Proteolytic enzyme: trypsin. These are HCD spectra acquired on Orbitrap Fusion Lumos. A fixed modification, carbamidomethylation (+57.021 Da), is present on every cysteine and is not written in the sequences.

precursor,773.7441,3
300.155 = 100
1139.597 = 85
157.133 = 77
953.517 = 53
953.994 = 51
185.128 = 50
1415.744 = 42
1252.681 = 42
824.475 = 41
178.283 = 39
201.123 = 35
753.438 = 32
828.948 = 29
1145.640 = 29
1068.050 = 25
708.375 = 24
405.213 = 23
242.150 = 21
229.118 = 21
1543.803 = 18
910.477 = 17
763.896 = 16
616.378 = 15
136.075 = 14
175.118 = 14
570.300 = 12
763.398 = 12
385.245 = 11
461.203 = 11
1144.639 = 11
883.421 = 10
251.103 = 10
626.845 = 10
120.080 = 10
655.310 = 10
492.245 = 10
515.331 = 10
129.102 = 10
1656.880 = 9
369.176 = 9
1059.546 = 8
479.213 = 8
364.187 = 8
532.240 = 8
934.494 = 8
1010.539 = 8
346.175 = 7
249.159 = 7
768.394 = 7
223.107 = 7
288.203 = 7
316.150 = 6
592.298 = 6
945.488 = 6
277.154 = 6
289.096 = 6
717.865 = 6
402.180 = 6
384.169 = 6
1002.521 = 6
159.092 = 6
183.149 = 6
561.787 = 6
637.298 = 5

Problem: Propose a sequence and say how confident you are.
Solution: ALDISYLQYLWEAHTNILR
Certainty: secure, 99%

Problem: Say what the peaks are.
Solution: 300.155 b(3); 1139.597 y(9); 157.133 a(2); 953.517 y(8); 953.994 y(15)^2; 185.128 b(2); 1415.744 y(11); 1252.681 y(10); 824.475 y(7); 201.123 int(IS); 753.438 y(6); 828.948 y(13)^2; 1068.050 y(17)^2; 708.375 y(11)^2; 405.213 int(YLQ); 242.150 int(LQ); 229.118 int(LD); 1543.803 y(12); 910.477 y(14)^2; 763.896 y(12)-17^2; 616.378 y(5); 136.075 imm(Y); 175.118 y(1); 570.300 y(9)^2; 763.398 y(12)-18^2; 251.103 int(SY); 626.845 y(10)^2; 492.245 int(SYLQ); 515.331 y(4); 1656.880 y(13); 1059.546 y(17)-17^2; 479.213 int(DISY); 364.187 int(ISY); 1010.539 y(16)^2; 346.175 int(ISY-18); 249.159 int(YL-28); 223.107 int(SY-28); 288.203 y(2); 316.150 int(DIS); 945.488 y(15)-17^2; 277.154 int(YL); 159.092 imm(W); 561.787 y(9)-17^2

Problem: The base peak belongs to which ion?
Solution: m/z 300.155 is assigned as b(3), that is, the first 3 residues (ALD), charge 1+.

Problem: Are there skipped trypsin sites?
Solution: None.